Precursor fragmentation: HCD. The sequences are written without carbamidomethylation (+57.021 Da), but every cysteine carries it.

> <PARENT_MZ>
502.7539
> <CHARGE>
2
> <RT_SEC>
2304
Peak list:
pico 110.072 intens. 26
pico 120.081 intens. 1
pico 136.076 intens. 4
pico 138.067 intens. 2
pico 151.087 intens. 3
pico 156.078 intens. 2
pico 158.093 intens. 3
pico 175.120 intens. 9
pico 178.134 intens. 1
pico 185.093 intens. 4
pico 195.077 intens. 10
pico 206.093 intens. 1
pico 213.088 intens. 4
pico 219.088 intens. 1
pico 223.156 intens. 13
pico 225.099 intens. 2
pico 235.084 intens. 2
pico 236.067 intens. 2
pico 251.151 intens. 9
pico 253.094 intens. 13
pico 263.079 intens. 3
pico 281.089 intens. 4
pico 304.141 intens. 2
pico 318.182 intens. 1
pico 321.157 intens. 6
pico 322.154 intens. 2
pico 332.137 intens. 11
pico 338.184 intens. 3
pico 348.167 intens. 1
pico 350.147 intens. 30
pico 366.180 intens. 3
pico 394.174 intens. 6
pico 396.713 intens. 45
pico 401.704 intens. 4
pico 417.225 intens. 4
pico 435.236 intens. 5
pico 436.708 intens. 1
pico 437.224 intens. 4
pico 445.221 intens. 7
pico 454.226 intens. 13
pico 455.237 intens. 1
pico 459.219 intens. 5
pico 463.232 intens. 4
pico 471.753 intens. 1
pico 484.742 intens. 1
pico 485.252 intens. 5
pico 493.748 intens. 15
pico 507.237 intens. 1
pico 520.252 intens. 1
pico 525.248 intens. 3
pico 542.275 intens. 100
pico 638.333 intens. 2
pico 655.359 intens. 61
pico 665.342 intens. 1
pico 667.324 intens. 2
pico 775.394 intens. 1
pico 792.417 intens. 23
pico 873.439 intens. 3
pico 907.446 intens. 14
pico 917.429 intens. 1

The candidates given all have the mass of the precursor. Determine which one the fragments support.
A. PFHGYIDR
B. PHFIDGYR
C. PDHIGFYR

Final answer: C, PDHIGFYR. Match counts for b and y ions: 3 for A, 5 for B and 14 for C.

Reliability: 99%
Peak annotations: y4+ = 542.275, y5+ = 655.359, y6++ = 396.713, b3+ = 350.147, immonium H = 110.072, y6+ = 792.417, prec-H2O++ = 493.748, y7+ = 907.446, DH internal = 253.094, HI-CO internal = 223.156, y7++ = 454.226, b3-H2O+ = 332.137, b2-H2O+ = 195.077, y1+ = 175.120, HI internal = 251.151, b4-H2O+ = 445.221, y2-NH3+ = 321.157, y3+ = 485.252, a4+ = 435.236, b4+ = 463.232, a2+ = 185.093, b2+ = 213.088, immonium Y = 136.076, DHI internal = 366.180, y2+ = 338.184, y4-NH3+ = 525.248, y1-NH3+ = 158.093, y5-NH3+ = 638.333, a3+ = 322.154, DH-CO internal = 225.099, b6+ = 667.324, y6-NH3+ = 775.394, b5+ = 520.252, immonium F = 120.081, IGF internal = 318.182